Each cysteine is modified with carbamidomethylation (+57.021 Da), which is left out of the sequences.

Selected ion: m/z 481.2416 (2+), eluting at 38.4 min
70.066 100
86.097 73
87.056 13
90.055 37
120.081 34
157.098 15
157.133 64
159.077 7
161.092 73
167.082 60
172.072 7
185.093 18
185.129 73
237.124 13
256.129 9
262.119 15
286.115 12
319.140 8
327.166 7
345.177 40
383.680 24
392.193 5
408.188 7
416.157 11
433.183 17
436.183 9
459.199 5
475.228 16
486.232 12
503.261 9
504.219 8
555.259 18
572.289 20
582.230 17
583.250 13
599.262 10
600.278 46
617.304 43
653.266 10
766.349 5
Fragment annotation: 90.055 y1, 161.092 y2, 345.177 y4, 185.129 b2, 503.261 b5, 617.304 b6, 327.166 y4-H2O, 486.232 b5-NH3, 600.278 b6-NH3, 157.133 a2, 157.098 internal PS-CO, 159.077 internal SA, 167.082 internal PS-H2O, 172.072 internal NG, 185.093 internal PS, 256.129 internal PSA, 262.119 internal FN, 286.115 internal NGN, 319.140 internal FNG, 433.183 internal FNGN, 70.066 immonium P, 86.097 immonium L/I, 87.056 immonium N, 120.081 immonium F
ID: LAFNGNPSAA [99%]
Modifications: none
Formula: C42H64N12O14
Explained intensity: 80%
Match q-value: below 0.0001
Species: Sordaria macrospora
Observed mass: 960.469 Da
Order taken from the database: L1-A2, F3-G5, P7-S8

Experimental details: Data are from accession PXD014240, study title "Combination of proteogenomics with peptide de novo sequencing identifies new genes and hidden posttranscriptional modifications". Organism(s): Sordaria macrospora. Digestion enzyme: trypsin.